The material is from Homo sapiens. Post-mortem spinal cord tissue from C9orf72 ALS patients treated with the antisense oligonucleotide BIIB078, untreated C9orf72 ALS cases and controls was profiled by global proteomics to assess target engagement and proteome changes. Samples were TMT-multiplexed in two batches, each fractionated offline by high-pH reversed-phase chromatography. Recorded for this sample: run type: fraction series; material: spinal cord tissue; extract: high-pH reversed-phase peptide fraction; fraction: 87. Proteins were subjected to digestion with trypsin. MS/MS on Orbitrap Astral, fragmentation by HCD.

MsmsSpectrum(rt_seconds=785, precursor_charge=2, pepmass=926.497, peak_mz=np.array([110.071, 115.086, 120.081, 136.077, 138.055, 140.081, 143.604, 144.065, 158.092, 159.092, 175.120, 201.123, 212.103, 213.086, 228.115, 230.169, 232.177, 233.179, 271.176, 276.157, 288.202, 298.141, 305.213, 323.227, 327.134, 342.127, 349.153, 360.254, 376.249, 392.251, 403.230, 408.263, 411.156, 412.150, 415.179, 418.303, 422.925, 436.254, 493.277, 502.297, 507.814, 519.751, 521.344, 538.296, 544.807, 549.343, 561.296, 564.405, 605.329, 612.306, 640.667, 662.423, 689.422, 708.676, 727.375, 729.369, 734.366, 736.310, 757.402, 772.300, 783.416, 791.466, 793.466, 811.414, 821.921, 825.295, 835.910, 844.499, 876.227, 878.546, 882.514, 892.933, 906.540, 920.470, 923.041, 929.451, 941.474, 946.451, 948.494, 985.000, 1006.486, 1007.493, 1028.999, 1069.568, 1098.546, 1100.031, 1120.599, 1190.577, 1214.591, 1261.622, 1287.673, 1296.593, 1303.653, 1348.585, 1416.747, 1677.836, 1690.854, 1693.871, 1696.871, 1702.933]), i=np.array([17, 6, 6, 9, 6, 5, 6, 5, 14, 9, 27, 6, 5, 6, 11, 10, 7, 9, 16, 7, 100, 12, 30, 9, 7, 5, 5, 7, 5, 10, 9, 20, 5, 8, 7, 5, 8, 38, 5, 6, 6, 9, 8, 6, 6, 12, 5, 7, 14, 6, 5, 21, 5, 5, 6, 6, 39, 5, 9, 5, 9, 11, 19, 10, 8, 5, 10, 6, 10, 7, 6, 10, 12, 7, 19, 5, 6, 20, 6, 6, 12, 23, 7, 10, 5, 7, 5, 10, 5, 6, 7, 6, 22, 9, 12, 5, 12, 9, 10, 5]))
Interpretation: [TMTpro]-MIIMLPDETTDLR - 99%
Modified residues: a TMTpro tag on the N-terminus | Formula: C74[13C]7H139N17[15N]2O25S2 | Bonds covered: 10 of 12 | Organism: Homo sapiens | Measured neutral mass: 1850.979 Da | Order not fixed by the main ion series: P6-D7
What each peak is: 158.092 [y1-NH3] | 175.120 [y1] | 271.176 [y2-NH3] | 288.202 [y2] | 305.213 [intact tag] | 342.127 [int(PDE)] | 403.230 [y3] | 408.263 [a1] | 436.254 [b1] | 521.344 [a2] | 549.343 [b2] | 605.329 [y5] | 662.423 [b3] | 734.366 [y6] | 793.466 [b4] | 906.540 [b5] | 946.451 [y8] | 1190.577 [y10] | 1303.653 [y11] | 1416.747 [y12]